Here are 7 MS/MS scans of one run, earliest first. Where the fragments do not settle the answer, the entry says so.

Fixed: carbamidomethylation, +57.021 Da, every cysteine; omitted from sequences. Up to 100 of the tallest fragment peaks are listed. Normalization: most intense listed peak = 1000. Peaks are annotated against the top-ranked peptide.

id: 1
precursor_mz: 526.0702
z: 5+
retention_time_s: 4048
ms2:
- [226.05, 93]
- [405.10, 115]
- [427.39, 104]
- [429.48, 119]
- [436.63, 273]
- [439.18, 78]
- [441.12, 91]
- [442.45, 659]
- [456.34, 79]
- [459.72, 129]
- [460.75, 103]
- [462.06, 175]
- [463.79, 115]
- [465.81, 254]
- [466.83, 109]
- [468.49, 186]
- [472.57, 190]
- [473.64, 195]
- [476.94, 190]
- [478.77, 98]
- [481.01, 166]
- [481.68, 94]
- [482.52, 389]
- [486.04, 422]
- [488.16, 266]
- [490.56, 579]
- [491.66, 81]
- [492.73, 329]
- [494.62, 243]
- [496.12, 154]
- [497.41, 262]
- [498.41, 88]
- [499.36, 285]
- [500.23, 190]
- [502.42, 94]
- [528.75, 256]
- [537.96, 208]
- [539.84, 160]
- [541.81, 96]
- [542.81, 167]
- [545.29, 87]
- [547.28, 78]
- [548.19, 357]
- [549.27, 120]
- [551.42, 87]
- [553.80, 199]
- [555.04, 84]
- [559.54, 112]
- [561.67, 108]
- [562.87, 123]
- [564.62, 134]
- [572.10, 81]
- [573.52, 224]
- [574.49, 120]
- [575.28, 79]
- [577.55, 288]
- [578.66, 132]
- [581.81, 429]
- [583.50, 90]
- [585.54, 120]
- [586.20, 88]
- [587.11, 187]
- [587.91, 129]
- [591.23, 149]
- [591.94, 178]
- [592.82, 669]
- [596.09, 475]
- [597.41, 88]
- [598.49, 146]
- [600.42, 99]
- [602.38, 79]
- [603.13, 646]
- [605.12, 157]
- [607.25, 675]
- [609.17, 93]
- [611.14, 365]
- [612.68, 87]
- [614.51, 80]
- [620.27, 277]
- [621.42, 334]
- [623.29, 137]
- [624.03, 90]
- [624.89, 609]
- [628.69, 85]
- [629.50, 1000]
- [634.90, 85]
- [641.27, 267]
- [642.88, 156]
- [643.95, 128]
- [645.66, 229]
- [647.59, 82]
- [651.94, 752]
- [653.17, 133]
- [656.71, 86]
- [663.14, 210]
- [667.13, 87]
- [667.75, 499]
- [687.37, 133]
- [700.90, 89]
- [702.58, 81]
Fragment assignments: 441.12 is b4, 442.45 is y13 3+, 547.28 is y16 3+, 641.27 is y6, 651.94 is b12 2+
Putative peptide: DSTHGRFEGSVETKGGKLVIDGHSI (0.95)
Error: -0.0 ppm

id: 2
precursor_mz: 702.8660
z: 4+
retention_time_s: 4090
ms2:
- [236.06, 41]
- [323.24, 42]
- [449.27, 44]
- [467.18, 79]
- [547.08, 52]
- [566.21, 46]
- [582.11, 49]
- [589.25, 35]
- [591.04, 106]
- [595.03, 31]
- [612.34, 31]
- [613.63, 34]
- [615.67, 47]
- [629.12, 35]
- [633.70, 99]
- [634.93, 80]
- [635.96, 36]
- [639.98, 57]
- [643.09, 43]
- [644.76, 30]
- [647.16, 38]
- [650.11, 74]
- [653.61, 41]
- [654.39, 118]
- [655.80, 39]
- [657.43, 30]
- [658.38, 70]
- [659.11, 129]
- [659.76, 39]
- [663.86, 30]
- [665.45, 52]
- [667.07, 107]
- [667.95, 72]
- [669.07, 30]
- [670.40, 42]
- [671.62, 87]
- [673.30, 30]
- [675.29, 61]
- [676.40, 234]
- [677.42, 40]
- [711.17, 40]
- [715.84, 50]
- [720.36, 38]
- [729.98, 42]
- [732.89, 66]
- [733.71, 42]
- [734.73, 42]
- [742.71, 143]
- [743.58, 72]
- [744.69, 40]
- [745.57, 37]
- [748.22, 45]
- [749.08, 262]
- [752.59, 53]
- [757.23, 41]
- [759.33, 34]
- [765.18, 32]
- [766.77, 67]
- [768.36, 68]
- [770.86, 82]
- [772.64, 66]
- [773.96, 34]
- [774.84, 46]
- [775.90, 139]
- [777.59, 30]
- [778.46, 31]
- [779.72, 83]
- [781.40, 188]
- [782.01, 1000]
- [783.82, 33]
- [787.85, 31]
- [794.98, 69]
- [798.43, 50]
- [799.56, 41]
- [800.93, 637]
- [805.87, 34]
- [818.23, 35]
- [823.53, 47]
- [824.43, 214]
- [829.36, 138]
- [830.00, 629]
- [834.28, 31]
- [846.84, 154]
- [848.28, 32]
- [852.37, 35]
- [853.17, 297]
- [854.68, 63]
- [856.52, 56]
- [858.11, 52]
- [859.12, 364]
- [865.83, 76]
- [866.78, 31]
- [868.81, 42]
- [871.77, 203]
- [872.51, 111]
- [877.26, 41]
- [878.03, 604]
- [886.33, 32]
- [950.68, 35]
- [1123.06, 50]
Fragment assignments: 236.06 is y2, 323.24 is y3, 467.18 is y5, 566.21 is y6, 591.04 is b16 3+, 770.86 is b14-H2O 2+ or b14-NH3 2+, 779.72 is b14 2+, 781.40 is y8, 800.93 is b22 3+, 829.36 is b15 2+
Putative peptide: DTLKNKKLSSSLNKVIEETNVGSSGC (0.90)
Error: +0.5 ppm

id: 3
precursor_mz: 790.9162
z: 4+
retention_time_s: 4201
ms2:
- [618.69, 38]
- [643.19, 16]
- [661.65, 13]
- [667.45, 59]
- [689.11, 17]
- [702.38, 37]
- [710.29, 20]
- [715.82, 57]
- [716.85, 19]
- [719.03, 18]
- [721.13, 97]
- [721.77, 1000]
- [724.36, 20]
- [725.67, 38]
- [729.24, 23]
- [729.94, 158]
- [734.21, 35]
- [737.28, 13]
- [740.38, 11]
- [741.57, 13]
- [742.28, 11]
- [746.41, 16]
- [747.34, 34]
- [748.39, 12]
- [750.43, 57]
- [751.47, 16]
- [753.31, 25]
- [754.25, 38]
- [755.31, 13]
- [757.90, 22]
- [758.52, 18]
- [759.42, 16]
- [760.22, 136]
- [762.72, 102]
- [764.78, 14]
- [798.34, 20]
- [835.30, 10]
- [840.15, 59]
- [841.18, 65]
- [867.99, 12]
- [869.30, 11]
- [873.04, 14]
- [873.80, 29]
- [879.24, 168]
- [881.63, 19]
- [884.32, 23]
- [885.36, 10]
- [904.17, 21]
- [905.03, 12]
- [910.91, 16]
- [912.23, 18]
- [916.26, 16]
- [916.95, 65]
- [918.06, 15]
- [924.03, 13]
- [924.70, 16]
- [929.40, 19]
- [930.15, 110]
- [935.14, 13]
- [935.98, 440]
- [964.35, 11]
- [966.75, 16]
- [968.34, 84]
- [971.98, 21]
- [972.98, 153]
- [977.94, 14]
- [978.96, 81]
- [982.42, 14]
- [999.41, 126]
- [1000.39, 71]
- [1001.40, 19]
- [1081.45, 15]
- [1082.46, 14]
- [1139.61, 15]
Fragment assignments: 721.77 is y17 3+, 750.43 is y5-NH3, 751.47 is y5-NH3 isotope, 840.15 is y13 2+, 879.24 is y21 3+, 884.32 is b8, 885.36 is b8 isotope, 904.17 is y14 2+, 935.98 is y23 3+, 968.34 is y15 2+, 999.41 is b9, 1000.39 is b9 isotope
Putative peptide: DLQGLNKDDARKKWGAEQVQIWRRSY (0.90)
Error: +1.0 ppm

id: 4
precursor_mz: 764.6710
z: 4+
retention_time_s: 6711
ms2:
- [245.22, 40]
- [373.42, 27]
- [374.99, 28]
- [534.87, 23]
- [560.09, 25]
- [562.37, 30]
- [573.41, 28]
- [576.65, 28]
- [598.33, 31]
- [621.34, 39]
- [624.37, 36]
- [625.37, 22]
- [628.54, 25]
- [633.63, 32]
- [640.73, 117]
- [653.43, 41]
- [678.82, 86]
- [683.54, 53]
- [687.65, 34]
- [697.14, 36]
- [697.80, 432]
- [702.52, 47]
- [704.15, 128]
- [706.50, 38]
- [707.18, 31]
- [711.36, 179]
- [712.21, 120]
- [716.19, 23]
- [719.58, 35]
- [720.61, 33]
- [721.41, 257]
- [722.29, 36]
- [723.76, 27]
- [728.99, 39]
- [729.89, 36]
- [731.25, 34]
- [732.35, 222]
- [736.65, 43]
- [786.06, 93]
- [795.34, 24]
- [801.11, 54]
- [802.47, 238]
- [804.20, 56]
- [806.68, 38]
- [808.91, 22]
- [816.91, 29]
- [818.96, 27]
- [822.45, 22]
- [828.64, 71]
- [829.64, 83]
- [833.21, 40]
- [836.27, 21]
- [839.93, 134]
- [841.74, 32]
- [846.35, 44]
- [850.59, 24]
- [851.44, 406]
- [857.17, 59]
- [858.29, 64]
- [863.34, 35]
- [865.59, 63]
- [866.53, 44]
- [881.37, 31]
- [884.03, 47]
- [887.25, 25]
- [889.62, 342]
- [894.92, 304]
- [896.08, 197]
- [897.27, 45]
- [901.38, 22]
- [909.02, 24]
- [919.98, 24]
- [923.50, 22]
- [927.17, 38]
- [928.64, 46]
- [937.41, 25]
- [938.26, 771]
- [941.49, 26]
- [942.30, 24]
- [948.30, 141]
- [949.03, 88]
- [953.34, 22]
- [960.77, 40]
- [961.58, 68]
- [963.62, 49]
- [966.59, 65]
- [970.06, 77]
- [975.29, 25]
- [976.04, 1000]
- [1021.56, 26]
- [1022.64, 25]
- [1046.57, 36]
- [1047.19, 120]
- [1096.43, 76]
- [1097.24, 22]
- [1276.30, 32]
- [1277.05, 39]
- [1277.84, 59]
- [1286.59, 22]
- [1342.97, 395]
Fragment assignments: 245.22 is y2, 373.42 is y3, 573.41 is y5, 640.73 is b12 2+ or b18 3+, 702.52 is y6, 839.93 is b16 2+, 865.59 is y7, 866.53 is y7 isotope, 938.26 is b26 3+
Putative peptide: DISPKNIGKVVQPTEAIEGDVYESLKLL (0.98)
Error: +2.0 ppm

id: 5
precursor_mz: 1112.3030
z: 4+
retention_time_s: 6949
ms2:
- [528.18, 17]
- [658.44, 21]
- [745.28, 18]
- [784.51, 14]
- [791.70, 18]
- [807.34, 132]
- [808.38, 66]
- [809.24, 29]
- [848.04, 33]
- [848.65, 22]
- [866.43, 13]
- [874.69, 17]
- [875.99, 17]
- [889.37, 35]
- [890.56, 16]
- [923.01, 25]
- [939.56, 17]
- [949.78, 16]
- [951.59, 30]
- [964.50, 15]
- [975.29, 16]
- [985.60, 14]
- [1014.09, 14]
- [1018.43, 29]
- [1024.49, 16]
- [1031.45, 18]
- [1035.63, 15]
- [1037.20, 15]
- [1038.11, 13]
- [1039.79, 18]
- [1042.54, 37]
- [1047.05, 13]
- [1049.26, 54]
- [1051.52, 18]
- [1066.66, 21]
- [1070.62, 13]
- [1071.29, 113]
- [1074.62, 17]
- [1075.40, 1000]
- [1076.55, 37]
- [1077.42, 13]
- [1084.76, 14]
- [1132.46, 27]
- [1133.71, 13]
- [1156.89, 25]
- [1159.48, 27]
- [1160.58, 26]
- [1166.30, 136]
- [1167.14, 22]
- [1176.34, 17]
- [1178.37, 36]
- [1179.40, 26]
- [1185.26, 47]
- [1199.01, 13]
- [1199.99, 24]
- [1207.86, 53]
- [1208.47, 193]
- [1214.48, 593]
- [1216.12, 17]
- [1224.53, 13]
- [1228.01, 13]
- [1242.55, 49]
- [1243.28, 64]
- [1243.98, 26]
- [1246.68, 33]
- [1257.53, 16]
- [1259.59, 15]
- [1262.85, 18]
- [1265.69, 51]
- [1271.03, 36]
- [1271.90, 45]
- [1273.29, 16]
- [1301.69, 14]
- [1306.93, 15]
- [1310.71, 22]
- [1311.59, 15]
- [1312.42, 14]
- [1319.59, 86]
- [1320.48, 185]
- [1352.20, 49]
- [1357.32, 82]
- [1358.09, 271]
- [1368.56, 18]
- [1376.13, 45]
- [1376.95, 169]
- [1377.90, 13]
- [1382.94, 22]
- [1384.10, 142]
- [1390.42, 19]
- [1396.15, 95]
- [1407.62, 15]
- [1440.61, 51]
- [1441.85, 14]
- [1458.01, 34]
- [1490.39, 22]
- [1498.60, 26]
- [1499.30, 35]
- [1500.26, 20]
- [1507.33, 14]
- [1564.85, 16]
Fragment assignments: 807.34 is y7, 808.38 is y7 isotope, 951.59 is y9, 1018.43 is b9, 1132.46 is b10, 1166.30 is b31 3+, 1242.55 is b22 2+, 1271.03 is b23 2+, 1319.59 is b24 2+, 1357.32 is b37 3+
Putative peptide: DQLTLRYGANPHQSPAQAFMEQGPLPFKVLCGSPGYINLM (0.98)
Error: +1.6 ppm

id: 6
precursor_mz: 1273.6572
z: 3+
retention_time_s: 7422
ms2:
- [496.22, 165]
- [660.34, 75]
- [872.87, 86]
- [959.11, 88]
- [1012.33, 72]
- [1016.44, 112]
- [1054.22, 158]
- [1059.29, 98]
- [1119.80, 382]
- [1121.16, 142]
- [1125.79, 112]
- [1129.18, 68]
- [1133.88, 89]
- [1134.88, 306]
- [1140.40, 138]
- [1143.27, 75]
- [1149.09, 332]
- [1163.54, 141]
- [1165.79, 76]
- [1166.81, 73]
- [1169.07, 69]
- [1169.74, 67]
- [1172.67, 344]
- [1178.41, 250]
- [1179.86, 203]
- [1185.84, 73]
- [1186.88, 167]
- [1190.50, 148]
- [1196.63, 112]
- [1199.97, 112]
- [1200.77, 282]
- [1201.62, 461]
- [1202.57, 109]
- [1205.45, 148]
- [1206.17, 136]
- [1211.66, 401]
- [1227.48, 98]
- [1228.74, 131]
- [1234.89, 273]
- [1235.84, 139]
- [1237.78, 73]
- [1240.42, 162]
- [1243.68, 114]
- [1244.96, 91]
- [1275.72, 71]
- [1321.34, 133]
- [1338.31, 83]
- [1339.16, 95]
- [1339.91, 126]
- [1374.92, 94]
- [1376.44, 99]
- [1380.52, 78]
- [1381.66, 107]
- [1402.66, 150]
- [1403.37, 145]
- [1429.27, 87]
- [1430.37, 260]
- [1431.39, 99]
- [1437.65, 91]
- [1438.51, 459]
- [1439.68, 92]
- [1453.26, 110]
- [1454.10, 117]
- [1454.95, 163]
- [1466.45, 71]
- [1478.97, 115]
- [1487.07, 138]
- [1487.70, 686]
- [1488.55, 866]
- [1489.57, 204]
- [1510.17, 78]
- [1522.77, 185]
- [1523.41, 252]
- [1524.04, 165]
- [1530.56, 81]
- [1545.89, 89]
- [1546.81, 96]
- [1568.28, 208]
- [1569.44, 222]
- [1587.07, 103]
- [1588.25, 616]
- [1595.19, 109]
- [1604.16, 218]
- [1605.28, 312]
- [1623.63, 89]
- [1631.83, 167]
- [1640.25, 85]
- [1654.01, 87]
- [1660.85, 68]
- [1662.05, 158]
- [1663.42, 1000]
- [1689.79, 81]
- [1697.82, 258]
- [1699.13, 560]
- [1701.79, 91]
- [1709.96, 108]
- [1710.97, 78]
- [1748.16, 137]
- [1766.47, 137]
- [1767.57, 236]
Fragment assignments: 496.22 is b5, 959.11 is b27 3+, 1016.44 is y11, 1054.22 is b21 2+, 1119.80 is b22 2+, 1275.72 is b13, 1321.34 is y25 2+, 1402.66 is b26 2+, 1437.65 is b27 2+, 1487.70 is b28 2+, 1522.77 is b29 2+, 1697.82 is y33 2+, 1709.96 is b33 2+, 1766.47 is b34 2+
Putative peptide: DPIVAPATGTRVPGGLTFREAMYICEAVAESGTLVAV (0.90)
Error: +3.0 ppm

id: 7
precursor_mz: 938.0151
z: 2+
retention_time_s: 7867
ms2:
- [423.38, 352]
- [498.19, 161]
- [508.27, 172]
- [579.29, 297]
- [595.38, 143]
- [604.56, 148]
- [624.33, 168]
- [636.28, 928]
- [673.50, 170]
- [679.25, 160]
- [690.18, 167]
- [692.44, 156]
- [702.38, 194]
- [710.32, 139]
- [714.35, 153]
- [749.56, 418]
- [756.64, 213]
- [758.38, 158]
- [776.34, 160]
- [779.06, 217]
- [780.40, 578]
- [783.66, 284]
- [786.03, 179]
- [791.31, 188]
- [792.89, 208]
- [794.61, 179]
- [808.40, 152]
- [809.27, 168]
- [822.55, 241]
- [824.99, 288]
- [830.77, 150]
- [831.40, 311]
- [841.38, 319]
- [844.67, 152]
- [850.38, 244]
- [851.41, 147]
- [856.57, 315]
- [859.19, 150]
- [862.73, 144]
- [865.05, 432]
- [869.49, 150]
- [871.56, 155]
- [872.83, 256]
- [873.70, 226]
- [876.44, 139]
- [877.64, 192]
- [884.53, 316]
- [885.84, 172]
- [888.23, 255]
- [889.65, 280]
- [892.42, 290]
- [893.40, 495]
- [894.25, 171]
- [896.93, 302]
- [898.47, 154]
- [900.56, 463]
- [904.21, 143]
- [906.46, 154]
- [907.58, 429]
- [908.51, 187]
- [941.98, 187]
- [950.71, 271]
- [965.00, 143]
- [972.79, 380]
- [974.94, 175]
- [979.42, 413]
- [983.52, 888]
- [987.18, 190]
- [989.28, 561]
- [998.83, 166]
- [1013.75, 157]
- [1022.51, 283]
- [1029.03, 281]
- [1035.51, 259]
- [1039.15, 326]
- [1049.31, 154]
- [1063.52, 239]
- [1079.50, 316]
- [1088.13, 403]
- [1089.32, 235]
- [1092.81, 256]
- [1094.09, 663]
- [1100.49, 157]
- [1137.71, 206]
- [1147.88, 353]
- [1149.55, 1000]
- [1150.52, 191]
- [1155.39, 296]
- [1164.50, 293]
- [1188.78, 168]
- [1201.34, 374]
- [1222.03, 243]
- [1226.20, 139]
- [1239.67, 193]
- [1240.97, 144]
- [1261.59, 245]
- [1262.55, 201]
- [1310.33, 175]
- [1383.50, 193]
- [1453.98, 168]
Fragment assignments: none made
Putative peptide: no reliable match

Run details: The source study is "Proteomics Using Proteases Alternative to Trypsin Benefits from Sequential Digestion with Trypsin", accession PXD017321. The sample analysed here came from Schizosaccharomyces pombe OY26. The study compares proteases alternative to trypsin (elastase, AspN, GluC, chymotrypsin, proteinase K), alone or in sequential digestion with trypsin, for protein identification and sequence coverage in fission yeast whole cell lysates. The runs deposited here are replicate digests of one lysate with AspN or GluC. Recorded for this sample: strain: oy26; material: whole cell lysate; extract: in-gel digest with AspN. Proteins were subjected to digestion with Asp-N. MS instrument: LTQ Orbitrap Elite | fragmentation: CID. Fragments were measured at unit resolution, so match them within 0.5 m/z.